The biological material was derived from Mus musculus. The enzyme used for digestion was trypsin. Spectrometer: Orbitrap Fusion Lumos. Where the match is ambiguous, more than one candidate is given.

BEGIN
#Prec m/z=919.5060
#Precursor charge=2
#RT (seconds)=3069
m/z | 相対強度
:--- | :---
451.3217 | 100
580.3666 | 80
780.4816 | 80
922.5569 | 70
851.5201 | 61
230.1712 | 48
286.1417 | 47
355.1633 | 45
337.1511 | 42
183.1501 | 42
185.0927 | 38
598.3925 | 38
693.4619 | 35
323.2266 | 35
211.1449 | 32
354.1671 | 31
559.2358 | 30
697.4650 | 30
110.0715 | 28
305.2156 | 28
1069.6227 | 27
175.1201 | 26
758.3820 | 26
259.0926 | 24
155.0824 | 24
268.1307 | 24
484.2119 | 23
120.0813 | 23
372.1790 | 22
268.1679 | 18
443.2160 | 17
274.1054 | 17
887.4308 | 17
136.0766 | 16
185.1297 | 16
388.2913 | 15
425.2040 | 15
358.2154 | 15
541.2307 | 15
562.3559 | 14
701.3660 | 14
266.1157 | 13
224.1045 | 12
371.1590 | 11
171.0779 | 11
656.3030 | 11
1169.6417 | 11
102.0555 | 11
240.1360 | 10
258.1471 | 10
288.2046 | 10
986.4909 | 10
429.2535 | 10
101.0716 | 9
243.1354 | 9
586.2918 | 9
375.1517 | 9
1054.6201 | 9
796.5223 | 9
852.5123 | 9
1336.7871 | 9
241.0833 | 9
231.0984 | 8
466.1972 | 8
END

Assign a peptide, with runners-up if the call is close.
[+42.0106]-AATSEGPLFAASIEK[+304.2071] (probable)

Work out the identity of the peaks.
102.0555  immonium E
120.0813  immonium F
155.0824  int. GP
183.1501  int. PL-CO
185.0927  b2
211.1449  int. PL
243.1354  int. IE
258.1471  a3
268.1307  b3-H2O
268.1679  int. GPL
274.1054  int. SEG
286.1417  b3
305.2156  cleaved tag
355.1633  b4-H2O
358.2154  int. PLF
371.1590  int. SEGP
375.1517  int. TSEG
429.2535  int. PLFA
451.3217  y1
541.2307  b6-H2O
559.2358  b6
562.3559  y2-H2O
580.3666  y2
780.4816  y4
851.5201  y5
922.5569  y6
1069.6227  y7
1336.7871  y10

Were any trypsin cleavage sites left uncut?
No, none.